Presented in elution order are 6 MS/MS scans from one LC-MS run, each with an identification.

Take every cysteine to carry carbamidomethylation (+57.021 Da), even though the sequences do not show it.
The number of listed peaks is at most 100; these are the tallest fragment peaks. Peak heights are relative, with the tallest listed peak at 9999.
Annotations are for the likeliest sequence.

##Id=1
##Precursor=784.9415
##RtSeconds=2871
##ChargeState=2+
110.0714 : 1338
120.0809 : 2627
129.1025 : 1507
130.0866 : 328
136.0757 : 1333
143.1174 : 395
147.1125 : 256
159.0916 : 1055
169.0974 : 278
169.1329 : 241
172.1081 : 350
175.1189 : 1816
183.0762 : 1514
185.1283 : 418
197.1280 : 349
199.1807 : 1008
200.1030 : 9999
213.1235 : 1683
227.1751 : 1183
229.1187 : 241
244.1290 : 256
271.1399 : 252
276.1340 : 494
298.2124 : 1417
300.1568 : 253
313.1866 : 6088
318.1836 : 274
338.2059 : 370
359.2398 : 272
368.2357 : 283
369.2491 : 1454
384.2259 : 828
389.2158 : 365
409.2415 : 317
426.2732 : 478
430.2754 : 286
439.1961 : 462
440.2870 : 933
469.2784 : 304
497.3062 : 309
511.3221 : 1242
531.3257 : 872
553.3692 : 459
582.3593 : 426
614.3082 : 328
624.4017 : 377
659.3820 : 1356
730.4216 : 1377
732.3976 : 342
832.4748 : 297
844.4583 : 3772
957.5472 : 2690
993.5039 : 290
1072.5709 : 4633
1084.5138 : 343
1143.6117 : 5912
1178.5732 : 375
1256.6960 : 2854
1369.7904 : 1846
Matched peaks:
  175.12 y1 +R
  359.24 y3 +AI
  430.28 y4 +A
  531.33 y5 +T
  659.38 y6 +Q
  730.42 y7 +A
  844.46 y8 +N
  957.55 y9 +L
  1072.57 y10 +D
  1143.61 y11 +A
  1256.70 y12 +L
  1369.79 y13 +L
  200.10 b2 +AQ
  313.19 b3 +L
  426.27 b4 +L
  497.31 b5 +A
  183.08 b2-NH3
  409.24 b4-NH3
  172.11 a2
  185.13 internal-LA
  199.18 internal-LL-CO
  227.18 internal-LL
  229.12 internal-DL
  244.13 internal-TAA
  298.21 internal-LLA
  300.16 internal-LAD
Shortlist:
  AQLLADLNAQTAAIR - 0.99
Molecular formula: C67H117N21O22 | Cleavages seen: 12 of 14 | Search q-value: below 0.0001

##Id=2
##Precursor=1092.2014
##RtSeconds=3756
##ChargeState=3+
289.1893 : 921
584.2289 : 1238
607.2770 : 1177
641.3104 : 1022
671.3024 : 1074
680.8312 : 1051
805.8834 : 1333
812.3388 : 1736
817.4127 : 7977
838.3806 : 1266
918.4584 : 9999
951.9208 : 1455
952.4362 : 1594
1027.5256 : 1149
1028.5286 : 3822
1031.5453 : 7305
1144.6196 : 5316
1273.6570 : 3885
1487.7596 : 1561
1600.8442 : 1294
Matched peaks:
  607.28 y5
  817.41 y7 +PI
  918.46 y8 +T
  1031.55 y9 +I
  1144.62 y10 +L
  1273.66 y11 +E
  1487.76 y13 +DV
  1600.84 y14 +L
  951.92 b17^2+
  1027.53 b9-CH4SO
  584.23 internal-PGDNAE
  671.30 internal-PIAMEE
Shortlist:
  LREGVEM[Oxidation]IM[Oxidation]PGDNAELDVELITPIAMEEK - 0.90
Molecular formula: C139H232N34O50S3 | Cleavages seen: 9 of 28 | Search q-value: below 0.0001

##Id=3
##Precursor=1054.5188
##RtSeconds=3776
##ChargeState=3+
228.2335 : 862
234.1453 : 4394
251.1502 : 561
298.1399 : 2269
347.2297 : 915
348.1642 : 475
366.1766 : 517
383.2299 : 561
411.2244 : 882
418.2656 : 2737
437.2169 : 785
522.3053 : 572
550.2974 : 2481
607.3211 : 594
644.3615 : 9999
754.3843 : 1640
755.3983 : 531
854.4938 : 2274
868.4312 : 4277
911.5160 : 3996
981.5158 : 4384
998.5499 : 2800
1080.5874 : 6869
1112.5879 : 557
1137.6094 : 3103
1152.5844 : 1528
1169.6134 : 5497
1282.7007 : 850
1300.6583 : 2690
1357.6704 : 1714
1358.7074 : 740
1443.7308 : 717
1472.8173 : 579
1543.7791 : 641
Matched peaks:
  234.15 y2 +SK
  347.23 y3 +I
  418.27 y4 +A
  644.36 y6 +PE
  854.49 y8 +PL
  911.52 y9 +G
  998.55 y10 +S
  1112.59 y11 +N
  1169.61 y12 +G
  1282.70 y13 +I
  1543.78 y15 +TC
  251.15 b2 +HL
  366.18 b3 +D
  437.22 b4 +A
  550.30 b5 +L
  607.32 b6 +G
  754.38 b7 +F
  868.43 b8 +N
  981.52 b9 +L
  1080.59 b10 +V
  1137.61 b11 +G
  1300.66 b12 +Y
  1357.67 b13 +G
  1152.58 y12-NH3
  348.16 b3-H2O
  522.31 a5
  298.14 internal-PEA
  411.22 internal-LPEA
Shortlist:
  HLDALGFNLVGYGCTTCIGNSGPLPEAISK - 0.99
Molecular formula: C138H217N37O44S2 | Cleavages seen: 23 of 29 | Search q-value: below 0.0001

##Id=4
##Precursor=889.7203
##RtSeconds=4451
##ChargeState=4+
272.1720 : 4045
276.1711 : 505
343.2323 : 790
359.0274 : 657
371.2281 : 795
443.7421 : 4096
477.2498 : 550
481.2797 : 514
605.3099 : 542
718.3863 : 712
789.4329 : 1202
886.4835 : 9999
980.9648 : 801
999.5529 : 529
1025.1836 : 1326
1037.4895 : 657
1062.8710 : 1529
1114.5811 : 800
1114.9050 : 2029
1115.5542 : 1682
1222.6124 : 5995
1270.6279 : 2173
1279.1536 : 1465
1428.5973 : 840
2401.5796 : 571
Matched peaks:
  477.25 y5
  605.31 y6 +Q
  718.39 y7 +L
  789.43 y8 +A
  886.48 y9 +P
  443.74 y9^2+
  1270.63 y24^2+
  1114.58 y32^3+
  371.23 b4
  1222.61 b23^2+
  1279.15 b24^2+ +I
  343.23 a4
  276.17 internal-FK
  481.28 internal-PALQA
Shortlist:
  TIGVLGVTFKPNTDDMRDAPSLDILPALQAMGAK - 0.90
Molecular formula: C156H259N41O49S2 | Cleavages seen: 10 of 33 | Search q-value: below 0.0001

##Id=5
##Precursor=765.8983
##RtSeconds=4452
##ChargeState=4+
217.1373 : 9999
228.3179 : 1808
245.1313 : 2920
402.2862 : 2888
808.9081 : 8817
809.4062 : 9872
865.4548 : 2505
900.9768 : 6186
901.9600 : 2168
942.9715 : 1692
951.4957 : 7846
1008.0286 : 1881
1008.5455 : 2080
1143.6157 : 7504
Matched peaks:
  402.29 y3 +KVR
  808.91 y15^2+
  865.45 y16^2+ +L
  900.98 y17^2+ +A
  951.50 y18^2+ +T
  1008.03 y19^2+ +I
  1143.62 y22^2+ +GTL
  245.13 b2 +ML
  942.97 y18-NH3^2+
  217.14 a2
  809.41 y15^2+ iso1
Shortlist:
  MLSSDQIGTLITALGAGIGRDDFNPDKVR - 0.90
Molecular formula: C131H218N38O44S | Cleavages seen: 8 of 28 | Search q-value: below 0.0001

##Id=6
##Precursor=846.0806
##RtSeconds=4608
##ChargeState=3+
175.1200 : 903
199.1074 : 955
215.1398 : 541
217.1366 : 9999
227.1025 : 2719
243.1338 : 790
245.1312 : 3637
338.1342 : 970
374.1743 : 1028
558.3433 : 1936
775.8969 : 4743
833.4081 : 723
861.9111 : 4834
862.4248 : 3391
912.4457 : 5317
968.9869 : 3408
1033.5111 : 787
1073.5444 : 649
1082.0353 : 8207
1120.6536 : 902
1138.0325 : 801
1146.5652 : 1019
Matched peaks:
  175.12 y1 +R
  558.34 y4 +QVR
  775.90 y13^2+
  833.41 y14^2+ +D
  861.91 y15^2+ +G
  912.45 y16^2+ +T
  968.99 y17^2+ +L
  1033.51 y18^2+ +E
  1082.04 y19^2+ +P
  1146.57 y20^2+ +E
  245.13 b2 +MI
  374.17 b3 +E
  1138.03 y20-NH3^2+
  217.14 a2
  199.11 internal-EP-CO
  215.14 internal-LT
  227.10 internal-EP
  243.13 internal-IE
Shortlist:
  MIEPELTGDFATLMGWADQVRR - 0.90
Molecular formula: C111H174N30O34S2 | Cleavages seen: 10 of 21 | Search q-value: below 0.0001

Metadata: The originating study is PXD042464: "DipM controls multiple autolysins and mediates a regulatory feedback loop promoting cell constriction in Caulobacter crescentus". The sample analysed here came from Caulobacter vibrioides. Sample conditions: strain: NA1000 derivative; material: cells; extract: anti-FLAG co-immunoprecipitation after formaldehyde crosslinking. The protease used was trypsin. Precursors were fragmented using HCD; instrument: Q Exactive Plus.